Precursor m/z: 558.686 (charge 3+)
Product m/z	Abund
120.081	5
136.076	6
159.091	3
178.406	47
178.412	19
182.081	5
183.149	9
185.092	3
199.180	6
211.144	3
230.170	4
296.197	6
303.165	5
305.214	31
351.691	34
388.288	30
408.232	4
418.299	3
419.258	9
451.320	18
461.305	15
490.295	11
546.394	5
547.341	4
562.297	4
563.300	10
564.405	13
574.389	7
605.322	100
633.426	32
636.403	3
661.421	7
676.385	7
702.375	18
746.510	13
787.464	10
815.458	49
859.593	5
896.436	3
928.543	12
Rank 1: [TMTpro]-NADPILIS[Dehydrated]LK[TMTpro] - fairly high, 90%
Formula: C65[13C]14H134N14[15N]4O20
Calculated mass: 1673.0373 Da
Bonds covered: 9 of 9
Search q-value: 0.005
Taxon: Homo sapiens
Observed mass: 1673.036 Da
Order not shown by the fragments: none
Assignments: 605.322 (b(3)), 815.458 (b(5)), 633.426 (y(3)), 305.214 (intact tag), 451.320 (y(1)), 702.375 (b(4)), 746.510 (y(4)), 564.405 (y(2)), 928.543 (b(6)), 490.295 (b(2)), 787.464 (a(5)), 419.258 (b(1)), 183.149 (int(PI-CO)), 296.197 (int(LIS[Dehydrated])), 859.593 (y(5)), 546.394 (y(2)-H2O), 211.144 (int(PI))

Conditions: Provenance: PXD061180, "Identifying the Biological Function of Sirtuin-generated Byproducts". Sample organism: Homo sapiens. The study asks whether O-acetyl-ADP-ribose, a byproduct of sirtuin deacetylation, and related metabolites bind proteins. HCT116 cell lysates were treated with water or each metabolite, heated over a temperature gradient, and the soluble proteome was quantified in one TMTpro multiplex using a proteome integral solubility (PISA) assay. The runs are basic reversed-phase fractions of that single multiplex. The sample: strain: HCT116; material: cell lysate; extract: soluble fraction after 48-58 °C heat gradient; multiplexed treatments: water control, O-acetyl-ADP-ribose, ADP-ribose, nicotinamide, NAD, AMP (1 mM each). The enzyme used for digestion was trypsin. Peptides were fragmented with HCD and the spectra were recorded on Orbitrap Fusion Lumos.